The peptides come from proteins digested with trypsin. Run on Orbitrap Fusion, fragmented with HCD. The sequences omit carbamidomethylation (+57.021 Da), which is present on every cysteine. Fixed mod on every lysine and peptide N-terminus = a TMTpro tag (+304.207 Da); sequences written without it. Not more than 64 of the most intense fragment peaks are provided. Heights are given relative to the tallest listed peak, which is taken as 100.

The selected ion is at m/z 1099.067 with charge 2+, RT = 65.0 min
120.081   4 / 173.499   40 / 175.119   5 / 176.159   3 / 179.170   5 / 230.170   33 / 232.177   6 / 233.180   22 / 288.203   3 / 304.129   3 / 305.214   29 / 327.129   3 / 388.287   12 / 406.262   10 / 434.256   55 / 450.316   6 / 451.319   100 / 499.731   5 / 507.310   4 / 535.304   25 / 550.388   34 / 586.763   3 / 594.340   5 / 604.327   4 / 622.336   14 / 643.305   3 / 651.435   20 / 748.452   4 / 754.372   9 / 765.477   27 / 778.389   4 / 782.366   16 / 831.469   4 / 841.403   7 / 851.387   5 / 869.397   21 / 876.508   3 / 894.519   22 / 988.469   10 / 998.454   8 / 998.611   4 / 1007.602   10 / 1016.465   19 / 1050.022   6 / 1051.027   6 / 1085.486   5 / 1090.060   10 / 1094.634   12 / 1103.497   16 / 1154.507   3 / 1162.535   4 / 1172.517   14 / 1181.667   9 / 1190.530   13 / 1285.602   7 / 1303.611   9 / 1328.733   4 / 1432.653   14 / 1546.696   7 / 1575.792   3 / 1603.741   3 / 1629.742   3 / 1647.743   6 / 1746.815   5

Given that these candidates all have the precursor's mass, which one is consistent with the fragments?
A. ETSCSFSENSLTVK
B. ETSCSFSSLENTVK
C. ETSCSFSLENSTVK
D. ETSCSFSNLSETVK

Candidate B. Totals of matched b and y ions: 17 for A, 23 for B, 17 for C and 17 for D.

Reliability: 99%
Labelled peaks: y1 (451.32), y2 (550.39), y3 (651.44), y4 (765.48), y5 (894.52), y6 (1007.60), y7 (1094.63), y8 (1181.67), y9 (1328.73), y11 (1575.79), b1 (434.26), b2 (535.30), b3 (622.34), b4 (782.37), b5 (869.40), b6 (1016.47), b7 (1103.50), b8 (1190.53), b9 (1303.61), b10 (1432.65), b11 (1546.70), b12 (1647.74), b13 (1746.82), y4-NH3 (748.45), y5-H2O (876.51), b3-H2O (604.33), b5-H2O (851.39), b6-H2O (998.45), b7-H2O (1085.49), b8-H2O (1172.52), b9-H2O (1285.60), b12-H2O (1629.74), a1 (406.26), a2 (507.31), a3 (594.34), a4 (754.37), a5 (841.40), a6 (988.47), a8 (1162.54), parent-H2O++ (1090.06), Imm-F (120.08), whole tag (305.21)